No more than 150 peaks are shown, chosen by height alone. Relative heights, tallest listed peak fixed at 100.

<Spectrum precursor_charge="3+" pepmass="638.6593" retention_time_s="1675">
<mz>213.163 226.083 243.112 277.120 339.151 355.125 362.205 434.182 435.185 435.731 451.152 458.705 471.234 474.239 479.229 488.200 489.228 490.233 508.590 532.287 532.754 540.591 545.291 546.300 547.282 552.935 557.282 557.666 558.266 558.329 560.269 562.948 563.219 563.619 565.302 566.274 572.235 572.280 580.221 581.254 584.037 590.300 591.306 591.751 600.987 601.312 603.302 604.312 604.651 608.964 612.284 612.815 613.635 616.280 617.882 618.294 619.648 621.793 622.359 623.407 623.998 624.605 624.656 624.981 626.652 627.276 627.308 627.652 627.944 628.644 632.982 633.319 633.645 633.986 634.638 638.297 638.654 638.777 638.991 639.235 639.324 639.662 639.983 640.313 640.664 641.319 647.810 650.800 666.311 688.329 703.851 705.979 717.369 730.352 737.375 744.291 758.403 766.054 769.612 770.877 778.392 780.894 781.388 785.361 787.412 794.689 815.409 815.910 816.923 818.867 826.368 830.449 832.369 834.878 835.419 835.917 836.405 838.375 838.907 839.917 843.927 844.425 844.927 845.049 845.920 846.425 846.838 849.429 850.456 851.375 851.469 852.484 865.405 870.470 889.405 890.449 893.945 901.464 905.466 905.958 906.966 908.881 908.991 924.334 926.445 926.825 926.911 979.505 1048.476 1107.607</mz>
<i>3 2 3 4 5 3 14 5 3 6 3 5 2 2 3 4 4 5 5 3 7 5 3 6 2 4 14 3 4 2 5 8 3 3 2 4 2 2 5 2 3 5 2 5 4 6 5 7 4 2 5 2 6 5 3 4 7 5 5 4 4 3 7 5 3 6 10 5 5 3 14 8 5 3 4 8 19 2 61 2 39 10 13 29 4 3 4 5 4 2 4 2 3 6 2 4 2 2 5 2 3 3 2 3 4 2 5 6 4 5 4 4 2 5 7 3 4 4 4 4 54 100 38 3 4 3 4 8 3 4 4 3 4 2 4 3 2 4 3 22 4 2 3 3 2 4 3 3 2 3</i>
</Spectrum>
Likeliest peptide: NIGGNHVDKELDLFNTK 0.90
Modifications: none
Chemical formula: C83H132N24O28
Matched intensity: 29%
Backbone bonds with an ion: 8 of 16
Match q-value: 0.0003
Measured neutral mass: 1912.956 Da
Ion assignments: 362.205 = y3+, 532.754 = b10++, 545.291 = y9-H2O++, 603.302 = y10-NH3++, 622.359 = y5+, 632.982 = p-NH3+++, 633.319 = p-NH3+++ 13C, 737.375 = y6+, 778.392 = y13-NH3++, 815.409 = y14++, 815.910 = y14++ 13C, 835.419 = y15-NH3++, 835.917 = y15-NH3++ 13C, 843.927 = y15++, 844.425 = y15++ 13C, 844.927 = y15++ 13C2, 850.456 = y7+, 979.505 = y8+, 1107.607 = y9+

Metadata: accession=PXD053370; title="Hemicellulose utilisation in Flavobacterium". This sample is of Flavobacterium sp. F52 origin. Recorded for this sample: strain: DSM2064 (UW101); material: whole cells; medium: minimal A medium with xyloglucan. The peptides result from digestion with trypsin. The data come from Orbitrap Fusion.